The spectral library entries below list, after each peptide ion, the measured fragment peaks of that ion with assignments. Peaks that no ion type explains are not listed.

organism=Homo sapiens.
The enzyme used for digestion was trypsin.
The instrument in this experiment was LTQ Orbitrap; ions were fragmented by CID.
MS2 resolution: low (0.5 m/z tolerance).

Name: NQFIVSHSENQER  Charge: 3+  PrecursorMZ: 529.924
- pk 243.13 11 "b2"
- pk 390.27 10 "b3"
- pk 400.49 24 "y10^3+"
- pk 450.34 5 "y7^2+"
- pk 493.77 12 "y8^2+"
- pk 503.38 6 "b4"
- pk 543.56 13 "y9^2+"
- pk 600.05 40 "y10^2+"
- pk 602.39 6 "b5"
- pk 673.44 100 "y11^2+"
ID confidence: almost certain, 99%

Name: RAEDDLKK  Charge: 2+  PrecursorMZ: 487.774
- pk 357.23 5 "b3"
- pk 388.33 13 "y3"
- pk 472.28 14 "b4"
- pk 600.41 4 "y5-H2O"
- pk 618.50 13 "y5"
- pk 747.39 100 "y6"
- pk 748.50 10 "y6 M+1"
- pk 811.47 4 "b7-NH3"
ID confidence: highly likely, 90%